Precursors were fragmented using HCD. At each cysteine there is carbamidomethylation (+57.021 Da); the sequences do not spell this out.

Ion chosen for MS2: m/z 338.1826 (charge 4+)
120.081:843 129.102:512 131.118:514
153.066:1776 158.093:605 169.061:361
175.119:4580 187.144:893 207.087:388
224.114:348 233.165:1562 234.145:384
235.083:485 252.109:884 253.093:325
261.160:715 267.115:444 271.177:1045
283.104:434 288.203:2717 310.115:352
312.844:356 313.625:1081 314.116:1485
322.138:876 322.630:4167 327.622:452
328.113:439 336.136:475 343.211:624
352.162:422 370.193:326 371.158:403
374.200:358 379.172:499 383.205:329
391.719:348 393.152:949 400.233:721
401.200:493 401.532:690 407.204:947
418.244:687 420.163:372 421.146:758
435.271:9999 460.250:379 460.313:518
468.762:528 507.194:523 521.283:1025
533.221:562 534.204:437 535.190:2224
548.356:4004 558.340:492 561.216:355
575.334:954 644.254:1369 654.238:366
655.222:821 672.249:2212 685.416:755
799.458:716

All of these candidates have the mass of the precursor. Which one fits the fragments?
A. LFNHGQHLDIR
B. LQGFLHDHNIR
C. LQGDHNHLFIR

C
Number of matched b and y ions: 3 for A, 3 for B and 11 for C.

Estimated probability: 99%
Fragment assignments:
120.081,immonium F
158.093,y1-NH3+
175.119,y1+
224.114,internal-HN-CO
233.165,internal-LF-CO
252.109,internal-HN
253.093,internal-DH
261.160,internal-LF
271.177,a3+
288.203,y2+
310.115,internal-GDH
312.844,y7+++
343.211,y5++
370.193,y9+++
391.719,y6-NH3++
400.233,y6++
418.244,y3-NH3+
435.271,y3+
460.250,y7-NH3++
468.762,y7++
548.356,y4+
685.416,y5+
799.458,y6+